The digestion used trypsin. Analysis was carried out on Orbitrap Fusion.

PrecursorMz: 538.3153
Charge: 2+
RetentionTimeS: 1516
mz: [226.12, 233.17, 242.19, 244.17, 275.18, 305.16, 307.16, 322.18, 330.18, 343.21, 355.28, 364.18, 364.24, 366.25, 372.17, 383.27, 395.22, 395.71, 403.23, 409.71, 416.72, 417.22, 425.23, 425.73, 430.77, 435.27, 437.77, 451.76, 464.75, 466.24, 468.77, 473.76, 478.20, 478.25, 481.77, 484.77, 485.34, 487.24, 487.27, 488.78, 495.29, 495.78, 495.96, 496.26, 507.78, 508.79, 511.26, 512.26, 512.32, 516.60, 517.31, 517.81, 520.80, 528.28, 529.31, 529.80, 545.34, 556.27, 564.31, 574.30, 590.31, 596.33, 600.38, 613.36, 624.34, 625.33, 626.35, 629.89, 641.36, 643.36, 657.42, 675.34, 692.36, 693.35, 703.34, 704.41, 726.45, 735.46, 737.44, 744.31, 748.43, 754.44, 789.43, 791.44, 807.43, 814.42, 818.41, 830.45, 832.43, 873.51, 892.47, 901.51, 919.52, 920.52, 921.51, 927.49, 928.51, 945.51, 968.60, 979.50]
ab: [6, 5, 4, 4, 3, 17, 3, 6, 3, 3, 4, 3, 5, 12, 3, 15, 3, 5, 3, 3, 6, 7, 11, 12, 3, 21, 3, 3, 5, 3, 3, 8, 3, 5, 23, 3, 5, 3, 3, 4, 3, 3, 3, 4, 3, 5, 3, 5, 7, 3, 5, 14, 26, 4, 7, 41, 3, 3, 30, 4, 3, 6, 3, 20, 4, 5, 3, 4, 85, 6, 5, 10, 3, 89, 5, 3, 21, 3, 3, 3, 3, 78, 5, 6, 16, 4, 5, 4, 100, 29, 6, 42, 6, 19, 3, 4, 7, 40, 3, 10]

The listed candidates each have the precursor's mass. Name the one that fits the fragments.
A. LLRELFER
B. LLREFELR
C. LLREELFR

The peptide is LLREELFR (C).

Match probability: 99%
What each peak is:
435.27 → y3
564.31 → y4
693.35 → y5
425.23 → y6^2+
481.77 → y7^2+
383.27 → b3
512.32 → b4
641.36 → b5
754.44 → b6
901.51 → b7
305.16 → y2-NH3
675.34 → y5-H2O
832.43 → y6-NH3
416.72 → y6-NH3^2+
945.51 → y7-NH3
366.25 → b3-NH3
495.29 → b4-NH3
624.34 → b5-NH3
355.28 → a3
613.36 → a5
726.45 → a6
873.51 → a7
529.31 → precursor-H2O^2+
529.80 → precursor-NH3^2+
372.17 → internal EEL
528.28 → internal LREE